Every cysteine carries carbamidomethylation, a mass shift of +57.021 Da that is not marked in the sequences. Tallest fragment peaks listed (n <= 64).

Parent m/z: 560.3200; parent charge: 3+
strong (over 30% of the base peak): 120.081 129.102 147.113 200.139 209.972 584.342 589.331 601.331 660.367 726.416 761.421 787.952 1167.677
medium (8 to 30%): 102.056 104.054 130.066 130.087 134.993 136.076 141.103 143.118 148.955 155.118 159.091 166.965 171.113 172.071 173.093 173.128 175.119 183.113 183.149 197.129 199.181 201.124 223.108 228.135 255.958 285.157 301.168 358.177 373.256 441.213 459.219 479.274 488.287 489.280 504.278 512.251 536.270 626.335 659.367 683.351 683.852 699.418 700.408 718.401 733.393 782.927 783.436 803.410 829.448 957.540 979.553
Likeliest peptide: NLNGLPIKEVPSLER
Assignment confidence: confident
Competing matches: none in contention
Modified residues: none
Chemical formula: C74H127N21O23
Error: -1.9 ppm
Cleavages seen: 8 of 14
From protein: Disks large-associated protein 5 (DLGAP5, Q15398)
Location: 404-418
Order not shown by the fragments: N1-L2, N3-L5, P6-I7, S12-E14
Fragment annotation: 102.056 (imm(E)), 175.119 (y1), 200.139 (a2), 228.135 (b2), 285.157 (internal LNG), 301.168 (y5(2+)), 479.274 (y8(2+)), 504.278 (y4), 584.342 (y10(2+)), 601.331 (y5), 726.416 (y13(2+)), 829.448 (y7), 957.540 (y8), 979.553 (b9), 1167.677 (y10)

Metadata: Source organism: Homo sapiens. Recorded for this sample: strain: HCC1143; material: cells; extract: HLA class I bound peptides (immunoprecipitation); method: Q Exactive. Note that fragmentation was by HCD.